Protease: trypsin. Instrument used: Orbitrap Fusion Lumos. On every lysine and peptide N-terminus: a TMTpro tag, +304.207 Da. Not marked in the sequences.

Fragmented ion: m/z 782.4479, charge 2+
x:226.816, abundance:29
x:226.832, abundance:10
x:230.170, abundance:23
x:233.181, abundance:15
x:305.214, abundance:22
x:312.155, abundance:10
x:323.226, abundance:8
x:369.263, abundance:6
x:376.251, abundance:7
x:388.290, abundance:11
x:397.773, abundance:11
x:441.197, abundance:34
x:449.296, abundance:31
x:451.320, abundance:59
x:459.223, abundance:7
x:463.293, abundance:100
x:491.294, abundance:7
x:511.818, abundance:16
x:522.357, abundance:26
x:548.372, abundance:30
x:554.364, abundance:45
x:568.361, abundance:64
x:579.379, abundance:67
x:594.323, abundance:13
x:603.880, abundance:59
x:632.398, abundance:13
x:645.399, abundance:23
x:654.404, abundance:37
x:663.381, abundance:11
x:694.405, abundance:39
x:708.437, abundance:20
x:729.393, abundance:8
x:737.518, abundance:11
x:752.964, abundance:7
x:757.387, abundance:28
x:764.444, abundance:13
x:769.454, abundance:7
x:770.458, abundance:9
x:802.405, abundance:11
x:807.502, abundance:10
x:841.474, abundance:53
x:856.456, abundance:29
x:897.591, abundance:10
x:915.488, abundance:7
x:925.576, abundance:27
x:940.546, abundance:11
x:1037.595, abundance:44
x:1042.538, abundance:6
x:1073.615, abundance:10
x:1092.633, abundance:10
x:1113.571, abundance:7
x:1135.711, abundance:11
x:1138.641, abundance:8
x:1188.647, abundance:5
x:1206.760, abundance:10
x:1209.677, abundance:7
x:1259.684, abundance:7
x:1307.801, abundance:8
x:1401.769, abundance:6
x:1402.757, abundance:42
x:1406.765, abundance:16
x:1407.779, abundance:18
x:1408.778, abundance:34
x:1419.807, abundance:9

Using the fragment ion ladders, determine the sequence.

A neutral mass of 1562.881 Da follows from the precursor at m/z 782.4479 with charge 2+.

The y series goes from the C-terminus, and its starting value is water plus a proton (19.018):
y1 451.320: +432.302 = K(+304.21)
y2 522.357: +71.037 = A
y3 708.437: +186.080 = W
y4 807.502: +99.065 = V
y 1188.647: +381.145 = an unresolved gap
What remains between the final y ion and the whole peptide (MH+)? 375.24 = A with the terminal +304.21

The b-ion series, read from the N-terminus, with a start of 1.007 (one proton):
b1 376.251: +375.244 = A with the terminal +304.21
b3 594.323: +218.072 = perhaps A + M(+15.99), or M + S (order unknown)
b4 757.387: +163.064 = Y
b5 856.456: +99.069 = V
b6 1042.538: +186.082 = W
b7 1113.571: +71.033 = A
Going from the last b ion to the whole peptide (MH+ minus water): 432.31 = K(+304.21)

Result: A<gap 218.072>YVWAK, incomplete where a mass is shown.

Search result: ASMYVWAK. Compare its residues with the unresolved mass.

218.072: SM, 218.073 by calculation
Calculated mass 1562.878 Da; observed 1562.881 Da.

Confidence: 0.99
Fragment assignments:
y1 451.320
b5 856.456
b4 757.387
y2 522.357
whole tag 305.214
y3 708.437
b3 594.323
y4 807.502
a4 729.393
b1 376.251
b7 1113.571
b6 1042.538
y7 1188.647